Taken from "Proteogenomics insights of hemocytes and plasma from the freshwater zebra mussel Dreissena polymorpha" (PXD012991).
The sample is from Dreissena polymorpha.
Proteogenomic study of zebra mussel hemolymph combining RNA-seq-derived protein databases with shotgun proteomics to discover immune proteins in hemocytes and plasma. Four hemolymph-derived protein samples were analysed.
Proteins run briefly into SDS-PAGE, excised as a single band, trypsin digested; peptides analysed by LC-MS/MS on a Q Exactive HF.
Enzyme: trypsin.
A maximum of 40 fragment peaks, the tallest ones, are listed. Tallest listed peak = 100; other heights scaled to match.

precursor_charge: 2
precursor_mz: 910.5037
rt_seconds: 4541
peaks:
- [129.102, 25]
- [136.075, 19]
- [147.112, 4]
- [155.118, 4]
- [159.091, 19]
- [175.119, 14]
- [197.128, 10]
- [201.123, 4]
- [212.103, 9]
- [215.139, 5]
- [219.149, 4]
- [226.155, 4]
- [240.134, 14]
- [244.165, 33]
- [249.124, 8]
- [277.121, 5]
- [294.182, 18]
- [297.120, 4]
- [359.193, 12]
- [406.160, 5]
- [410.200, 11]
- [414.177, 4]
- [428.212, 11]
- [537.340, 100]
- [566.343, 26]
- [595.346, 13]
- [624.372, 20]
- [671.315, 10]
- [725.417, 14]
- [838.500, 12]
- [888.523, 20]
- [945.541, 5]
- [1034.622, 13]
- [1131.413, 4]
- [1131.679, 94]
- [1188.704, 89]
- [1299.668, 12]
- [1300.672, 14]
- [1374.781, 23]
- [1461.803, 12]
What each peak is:
147.112 y1 +K
244.165 y2 +P
537.340 y5 +PPV
624.372 y6 +S
725.417 y7 +T
838.500 y8 +L
1034.622 y10 +PV
1131.679 y11 +P
566.343 y11(2+)
1188.704 y12 +G
1374.781 y13 +W
1461.803 y14 +S
359.193 b4
129.102 y1-H2O
226.155 y2-H2O
240.134 b3-H2O
428.212 b5-H2O
671.315 b7-H2O
197.128 PV internal
201.123 SI internal
215.139 IT internal
294.182 PPV internal
595.346 PPVLTS internal
159.091 imm. W
Candidate: GSITSWGPPVLTSPPVPK - 99%
Formula: C85H134N20O24
Matched intensity: 80%
Bond coverage: 11 of 17
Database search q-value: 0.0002
From protein: Endoglucanase (DPMN_065642, A0A9D3YWV0)
Taxon: Dreissena polymorpha
Precursor neutral mass: 1818.993 Da
Residues the ladder does not order: G1-T4, P9-V10, P14-V16